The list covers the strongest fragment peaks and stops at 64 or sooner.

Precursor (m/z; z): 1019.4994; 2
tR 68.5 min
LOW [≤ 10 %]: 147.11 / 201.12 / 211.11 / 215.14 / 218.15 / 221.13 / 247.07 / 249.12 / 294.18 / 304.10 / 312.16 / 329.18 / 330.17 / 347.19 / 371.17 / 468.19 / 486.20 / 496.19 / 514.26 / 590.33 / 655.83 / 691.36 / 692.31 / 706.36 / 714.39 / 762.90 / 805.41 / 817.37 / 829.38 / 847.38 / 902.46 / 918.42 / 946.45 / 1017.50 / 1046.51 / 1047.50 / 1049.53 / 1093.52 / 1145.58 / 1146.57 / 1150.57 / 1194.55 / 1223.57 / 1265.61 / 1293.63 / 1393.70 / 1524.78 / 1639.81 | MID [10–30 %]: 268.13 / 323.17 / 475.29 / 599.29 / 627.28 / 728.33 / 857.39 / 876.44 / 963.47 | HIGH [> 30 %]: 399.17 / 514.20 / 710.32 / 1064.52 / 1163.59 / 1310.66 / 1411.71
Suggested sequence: IN(-17.03)GMDITFVTSANTDKEAK, probability 0.75
Measured neutral mass: 2036.984 Da
Peak labels:
| m/z | ion |
|---|---|
| 147.11 | y1+ |
| 201.12 | y2-NH3+ |
| 211.11 | b2+ |
| 215.14 | int IT |
| 218.15 | y2+ |
| 221.13 | int TF-CO |
| 247.07 | int MD |
| 249.12 | int TF |
| 268.13 | b3+ |
| 304.10 | int GMD |
| 329.18 | y3-H2O+ |
| 330.17 | y3-NH3+ |
| 347.19 | y3+ |
| 371.17 | a4+ |
| 399.17 | b4+ |
| 475.29 | y4+ |
| 486.20 | a5+ |
| 496.19 | b5-H2O+ |
| 514.20 | b5+ |
| 599.29 | a6+ |
| 627.28 | b6+ |
| 655.83 | y12++ |
| 691.36 | y6+ |
| 706.36 | y13++ |
| 710.32 | b7-H2O+ |
| 728.33 | b7+ |
| 762.90 | y14++ |
| 805.41 | y7+ |
| 857.39 | b8-H2O+ |
| 876.44 | y8+ |
| 963.47 | y9+ |
| 1046.51 | y10-H2O+ |
| 1047.50 | y10-NH3+ |
| 1064.52 | y10+ |
| 1145.58 | y11-H2O+ |
| 1146.57 | y11-NH3+ |
| 1163.59 | y11+ |
| 1293.63 | y12-NH3+ |
| 1310.66 | y12+ |
| 1393.70 | y13-H2O+ |
| 1411.71 | y13+ |
| 1524.78 | y14+ |
| 1639.81 | y15+ |

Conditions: The biological material was derived from Maribacter sp. MAR_2009_72. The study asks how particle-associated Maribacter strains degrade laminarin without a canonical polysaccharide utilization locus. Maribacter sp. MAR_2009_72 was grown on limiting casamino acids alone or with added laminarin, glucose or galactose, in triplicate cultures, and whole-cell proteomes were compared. Sample conditions: strain: MAR_2009_72 (DSM 29384); material: cells; medium: HaHa_100V with 0.3 g/L casamino acids; treatment: galactose; dose: 2 g/L; time: harvest at OD600 0.25. Proteins were subjected to digestion with trypsin. Instrument: Q Exactive HF, HCD.